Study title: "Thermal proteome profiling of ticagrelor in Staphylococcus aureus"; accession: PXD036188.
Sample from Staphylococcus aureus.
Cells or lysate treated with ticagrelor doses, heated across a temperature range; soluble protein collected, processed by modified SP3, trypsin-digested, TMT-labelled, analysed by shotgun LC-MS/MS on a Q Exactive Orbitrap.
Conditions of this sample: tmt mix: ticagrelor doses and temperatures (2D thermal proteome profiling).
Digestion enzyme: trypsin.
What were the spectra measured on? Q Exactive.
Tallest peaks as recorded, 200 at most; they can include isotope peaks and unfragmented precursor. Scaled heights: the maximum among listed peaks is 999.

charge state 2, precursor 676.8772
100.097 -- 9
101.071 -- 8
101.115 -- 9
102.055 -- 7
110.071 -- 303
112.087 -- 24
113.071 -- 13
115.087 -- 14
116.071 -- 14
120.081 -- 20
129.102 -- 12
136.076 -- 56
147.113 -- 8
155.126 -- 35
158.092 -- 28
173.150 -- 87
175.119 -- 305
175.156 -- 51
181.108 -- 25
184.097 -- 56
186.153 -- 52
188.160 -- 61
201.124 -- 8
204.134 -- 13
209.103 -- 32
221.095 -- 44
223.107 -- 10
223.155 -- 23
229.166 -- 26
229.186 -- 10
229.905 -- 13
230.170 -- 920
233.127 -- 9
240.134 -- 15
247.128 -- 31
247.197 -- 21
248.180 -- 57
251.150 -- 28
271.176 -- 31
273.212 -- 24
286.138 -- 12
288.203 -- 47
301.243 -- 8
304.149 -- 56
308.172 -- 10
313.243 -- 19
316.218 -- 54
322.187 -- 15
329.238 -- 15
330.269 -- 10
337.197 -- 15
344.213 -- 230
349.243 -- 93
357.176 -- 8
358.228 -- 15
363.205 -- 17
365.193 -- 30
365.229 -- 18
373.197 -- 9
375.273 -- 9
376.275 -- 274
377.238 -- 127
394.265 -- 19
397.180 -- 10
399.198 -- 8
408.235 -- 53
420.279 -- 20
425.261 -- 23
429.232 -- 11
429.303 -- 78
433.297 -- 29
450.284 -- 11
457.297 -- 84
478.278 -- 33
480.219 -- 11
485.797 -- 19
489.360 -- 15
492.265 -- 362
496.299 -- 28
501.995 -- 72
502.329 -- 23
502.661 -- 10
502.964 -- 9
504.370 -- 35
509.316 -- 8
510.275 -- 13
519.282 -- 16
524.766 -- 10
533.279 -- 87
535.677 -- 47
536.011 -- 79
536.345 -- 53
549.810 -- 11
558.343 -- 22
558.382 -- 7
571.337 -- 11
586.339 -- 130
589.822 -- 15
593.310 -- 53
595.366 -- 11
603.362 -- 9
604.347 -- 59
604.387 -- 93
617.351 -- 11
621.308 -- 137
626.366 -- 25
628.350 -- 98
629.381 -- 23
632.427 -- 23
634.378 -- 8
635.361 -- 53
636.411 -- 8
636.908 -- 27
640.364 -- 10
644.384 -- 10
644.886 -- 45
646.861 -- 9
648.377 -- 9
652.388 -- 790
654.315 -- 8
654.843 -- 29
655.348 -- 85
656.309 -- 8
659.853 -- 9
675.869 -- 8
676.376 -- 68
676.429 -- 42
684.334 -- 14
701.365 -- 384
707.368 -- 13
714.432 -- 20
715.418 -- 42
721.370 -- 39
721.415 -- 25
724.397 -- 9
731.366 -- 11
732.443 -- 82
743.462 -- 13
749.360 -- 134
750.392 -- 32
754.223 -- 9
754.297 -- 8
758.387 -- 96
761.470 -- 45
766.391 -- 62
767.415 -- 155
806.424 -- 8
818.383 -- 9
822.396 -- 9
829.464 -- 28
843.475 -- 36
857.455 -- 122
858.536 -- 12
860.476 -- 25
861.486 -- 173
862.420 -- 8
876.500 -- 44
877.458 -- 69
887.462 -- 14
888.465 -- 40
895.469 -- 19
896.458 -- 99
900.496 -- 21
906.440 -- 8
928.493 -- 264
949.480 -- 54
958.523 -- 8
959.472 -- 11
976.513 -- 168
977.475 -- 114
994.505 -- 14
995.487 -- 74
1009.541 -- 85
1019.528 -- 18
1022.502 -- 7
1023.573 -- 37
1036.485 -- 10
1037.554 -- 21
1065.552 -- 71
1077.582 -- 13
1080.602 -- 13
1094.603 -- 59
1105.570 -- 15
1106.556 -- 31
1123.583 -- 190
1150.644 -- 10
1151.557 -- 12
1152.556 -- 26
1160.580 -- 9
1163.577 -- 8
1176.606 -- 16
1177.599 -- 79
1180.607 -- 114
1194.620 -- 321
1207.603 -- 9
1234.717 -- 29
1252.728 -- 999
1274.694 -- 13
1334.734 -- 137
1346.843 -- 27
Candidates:
1. (tmt)-NIEN(deam)GVAHIR	near certain
Modifications: a TMT 6/10/11-plex tag on the N-terminus and deamidation on N4 | Calculated mass: 1351.7411 Da | Mass error: -0.9 ppm | Share of listed intensity explained: 40% | Bonds covered: 9 of 9 | Residues the ladder does not order: none
Fragment ions: 102.055 (imm(E)), 110.071 (imm(H)), 112.087 (imm(R-17)), 158.092 (y1-17), 175.119 (y1), 230.170 (whole tag), 271.176 (y2-17), 288.203 (y2), 308.172 (int. VAH), 316.218 (a1), 322.187 (int. AHI), 344.213 (b1), 365.193 (int. GVAH), 408.235 (y3-17), 425.261 (y3), 429.303 (a2), 457.297 (b2), 496.299 (y4), 524.766 (b8-17^2), 533.279 (b8^2), 558.343 (a3), 586.339 (b3), 589.822 (b9^2), 595.366 (y5), 635.361 (y6-17), 652.388 (y6), 684.334 (b4-17), 701.365 (b4), 750.392 (y7-17), 758.387 (b5), 767.415 (y7), 829.464 (a6), 857.455 (b6), 896.458 (y8), 900.496 (a7), 928.493 (b7), 1009.541 (y9), 1037.554 (a8), 1065.552 (b8)